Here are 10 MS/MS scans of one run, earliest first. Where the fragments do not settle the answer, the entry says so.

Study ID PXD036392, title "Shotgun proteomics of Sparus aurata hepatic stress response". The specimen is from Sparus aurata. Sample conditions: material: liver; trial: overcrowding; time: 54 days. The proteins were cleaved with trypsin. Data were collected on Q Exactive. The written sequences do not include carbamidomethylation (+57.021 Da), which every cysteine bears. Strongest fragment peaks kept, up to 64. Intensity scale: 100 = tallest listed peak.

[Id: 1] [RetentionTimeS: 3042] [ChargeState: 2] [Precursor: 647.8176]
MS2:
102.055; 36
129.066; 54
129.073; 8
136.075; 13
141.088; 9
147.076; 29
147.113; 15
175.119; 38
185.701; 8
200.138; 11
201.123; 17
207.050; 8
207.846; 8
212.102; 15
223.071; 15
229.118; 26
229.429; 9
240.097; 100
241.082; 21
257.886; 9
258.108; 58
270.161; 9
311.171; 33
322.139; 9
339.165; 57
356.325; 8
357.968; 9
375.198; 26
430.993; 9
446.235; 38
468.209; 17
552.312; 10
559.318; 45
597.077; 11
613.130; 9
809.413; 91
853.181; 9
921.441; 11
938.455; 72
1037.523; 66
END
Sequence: EQVEYSLAAER
Estimated confidence: 99%
PTMs: none
Chemical formula: C55H87N15O21
Mass error: +0.4 ppm
Share of listed intensity explained: 69%
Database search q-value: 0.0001
Protein's organism: Sparus aurata
Order taken from the database: E1-Q2, Y5-S6, A9-E10
Fragment ions: 175.119 is y1; 375.198 is y3; 446.235 is y4; 559.318 is y5; 809.413 is y7; 938.455 is y8; 1037.523 is y9; 258.108 is b2; 240.097 is b2-H2O; 241.082 is b2-NH3; 339.165 is b3-H2O; 468.209 is b4-H2O; 102.055 is a1; 201.123 is SL internal; 229.118 is VE internal; 136.075 is imm Y

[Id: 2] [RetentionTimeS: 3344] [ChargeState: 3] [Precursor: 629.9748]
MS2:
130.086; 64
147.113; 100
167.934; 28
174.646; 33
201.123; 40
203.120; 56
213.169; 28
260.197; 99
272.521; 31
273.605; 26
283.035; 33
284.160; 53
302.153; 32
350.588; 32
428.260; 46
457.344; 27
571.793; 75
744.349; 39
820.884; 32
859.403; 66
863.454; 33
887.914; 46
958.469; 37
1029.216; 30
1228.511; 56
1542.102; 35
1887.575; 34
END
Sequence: IGMVETDGQDRPVDDIK
Estimated confidence: 90%
PTMs: none
Chemical formula: C78H130N22O30S
Mass error: -1.0 ppm
Share of listed intensity explained: 43%
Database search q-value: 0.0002
Protein's organism: Sparus aurata
Order taken from the database: E5-D7, G8-D15
Fragment ions: 147.113 is y1; 260.197 is y2; 571.793 is y10 2+; 744.349 is y13 2+; 859.403 is y15 2+; 887.914 is y16 2+; 302.153 is b3; 130.086 is y1-NH3

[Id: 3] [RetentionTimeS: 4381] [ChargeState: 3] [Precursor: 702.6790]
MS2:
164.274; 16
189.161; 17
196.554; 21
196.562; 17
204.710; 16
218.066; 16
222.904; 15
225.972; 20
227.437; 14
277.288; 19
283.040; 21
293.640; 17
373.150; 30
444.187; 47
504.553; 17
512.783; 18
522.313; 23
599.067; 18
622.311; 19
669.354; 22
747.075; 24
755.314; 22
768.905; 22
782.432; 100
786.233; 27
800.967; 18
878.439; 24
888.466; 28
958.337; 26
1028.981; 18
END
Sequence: MQAASHEPPEFVPYPHLR
Estimated confidence: 60%
Next best: other (40%)
Fragment ions: 522.313 is y4; 782.432 is y6; 755.314 is b7

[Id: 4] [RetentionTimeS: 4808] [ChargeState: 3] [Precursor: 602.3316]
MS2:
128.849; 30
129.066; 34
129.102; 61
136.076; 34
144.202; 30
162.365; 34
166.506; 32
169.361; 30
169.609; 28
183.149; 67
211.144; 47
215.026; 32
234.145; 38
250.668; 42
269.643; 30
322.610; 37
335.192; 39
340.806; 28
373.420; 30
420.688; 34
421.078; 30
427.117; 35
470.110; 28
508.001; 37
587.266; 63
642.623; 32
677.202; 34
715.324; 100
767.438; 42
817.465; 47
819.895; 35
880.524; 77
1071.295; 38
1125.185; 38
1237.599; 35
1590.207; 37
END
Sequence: DKEDVQPIILQELHK
Estimated confidence: 90%
PTMs: none
Chemical formula: C80H133N21O26
Mass error: -0.1 ppm
Share of listed intensity explained: 24%
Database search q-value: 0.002
Protein's organism: Sparus aurata
Order taken from the database: D1-V5, P7-I8, L10-K15
Fragment ions: 767.438 is y6; 880.524 is y7; 587.266 is b5; 715.324 is b6; 129.102 is y1-H2O

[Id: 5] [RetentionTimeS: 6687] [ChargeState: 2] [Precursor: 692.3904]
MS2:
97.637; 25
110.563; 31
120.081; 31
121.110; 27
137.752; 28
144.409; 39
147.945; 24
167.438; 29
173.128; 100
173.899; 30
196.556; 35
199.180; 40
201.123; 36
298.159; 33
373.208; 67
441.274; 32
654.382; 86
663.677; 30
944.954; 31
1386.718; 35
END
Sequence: SLSDLTLPALPEK
Estimated confidence: 90%
PTMs: none
Chemical formula: C62H106N14O21
Mass error: +0.4 ppm
Share of listed intensity explained: 37%
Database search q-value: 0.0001
Protein's organism: Sparus aurata
Order taken from the database: S1-L2, S3-L7, P8-L10, P11-K13
Fragment ions: 373.208 is y3; 654.382 is y6; 201.123 is b2; 173.128 is a2

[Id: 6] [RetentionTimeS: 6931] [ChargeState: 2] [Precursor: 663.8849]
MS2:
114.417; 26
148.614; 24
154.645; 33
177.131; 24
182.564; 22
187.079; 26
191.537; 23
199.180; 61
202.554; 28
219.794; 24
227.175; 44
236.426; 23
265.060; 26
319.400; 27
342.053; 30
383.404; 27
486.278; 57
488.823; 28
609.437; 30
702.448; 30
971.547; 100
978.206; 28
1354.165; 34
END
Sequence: LIEHKRVFER
Estimated confidence: 60%
Next best: other (40%)
Fragment ions: 971.547 is y7; 486.278 is y7 2+; 227.175 is b2; 199.180 is a2

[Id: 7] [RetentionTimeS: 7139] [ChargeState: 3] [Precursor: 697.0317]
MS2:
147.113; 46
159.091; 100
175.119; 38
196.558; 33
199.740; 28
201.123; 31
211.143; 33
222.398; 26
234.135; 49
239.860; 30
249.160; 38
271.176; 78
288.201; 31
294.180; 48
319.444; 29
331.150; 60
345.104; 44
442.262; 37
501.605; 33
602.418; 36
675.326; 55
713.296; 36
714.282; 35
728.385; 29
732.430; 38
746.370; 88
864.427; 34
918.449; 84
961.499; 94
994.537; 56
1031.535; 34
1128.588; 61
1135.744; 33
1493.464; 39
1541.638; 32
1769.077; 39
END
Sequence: YLTSQSAPLPLTAAEEELR
Estimated confidence: 90%
PTMs: none
Chemical formula: C92H149N23O32
Mass error: -0.3 ppm
Share of listed intensity explained: 37%
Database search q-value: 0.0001
Protein's organism: Sparus aurata
Order taken from the database: Y1-L9, T12-A13
Fragment ions: 175.119 is y1; 288.201 is y2; 675.326 is y5; 746.370 is y6; 918.449 is y8; 1031.535 is y9; 1128.588 is y10; 961.499 is b9; 271.176 is y2-NH3; 249.160 is a2

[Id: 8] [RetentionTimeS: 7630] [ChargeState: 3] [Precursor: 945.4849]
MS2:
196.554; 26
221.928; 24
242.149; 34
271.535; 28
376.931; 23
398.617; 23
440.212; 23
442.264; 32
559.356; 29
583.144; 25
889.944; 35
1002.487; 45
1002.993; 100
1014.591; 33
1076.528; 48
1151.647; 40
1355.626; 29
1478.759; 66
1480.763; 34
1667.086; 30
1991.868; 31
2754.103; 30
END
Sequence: LQDTILFPEGGGQPDDHGLIGDVSVVR
Estimated confidence: 60%
Next best: other (40%)
Fragment ions: 559.356 is y5; 1014.591 is y10; 1151.647 is y11; 1478.759 is y14; 1002.487 is y20 2+; 242.149 is b2; 440.212 is b4-H2O; 1002.993 is y20 2+ isotope

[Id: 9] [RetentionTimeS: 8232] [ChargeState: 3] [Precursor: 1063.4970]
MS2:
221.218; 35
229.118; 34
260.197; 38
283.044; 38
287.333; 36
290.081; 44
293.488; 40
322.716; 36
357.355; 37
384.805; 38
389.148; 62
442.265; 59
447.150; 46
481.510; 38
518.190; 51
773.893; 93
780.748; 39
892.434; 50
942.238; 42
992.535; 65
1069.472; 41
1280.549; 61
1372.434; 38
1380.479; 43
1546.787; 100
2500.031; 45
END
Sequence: DLCEVTGYDNISFQPNSGAQGEYAGLAAIK
Estimated confidence: 60%
Next best: other (40%)
Fragment ions: 260.197 is y2; 992.535 is y10; 1546.787 is y16; 773.893 is y16 2+; 229.118 is b2; 389.148 is b3; 518.190 is b4; 1280.549 is b11; 290.081 is CE internal

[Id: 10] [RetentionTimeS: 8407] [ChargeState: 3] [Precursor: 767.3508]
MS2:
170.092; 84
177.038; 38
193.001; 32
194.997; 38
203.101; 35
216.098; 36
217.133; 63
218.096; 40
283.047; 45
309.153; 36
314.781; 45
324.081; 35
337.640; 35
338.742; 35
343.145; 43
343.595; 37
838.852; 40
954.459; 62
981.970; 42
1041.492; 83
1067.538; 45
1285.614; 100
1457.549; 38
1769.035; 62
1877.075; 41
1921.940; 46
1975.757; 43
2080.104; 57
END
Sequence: NMPGGMQVAEPFSDEAMLFTK
Estimated confidence: 60%
Next best: other (40%)
Fragment ions: 954.459 is y8; 1041.492 is y9; 1285.614 is y11; 343.145 is b3; 218.096 is a2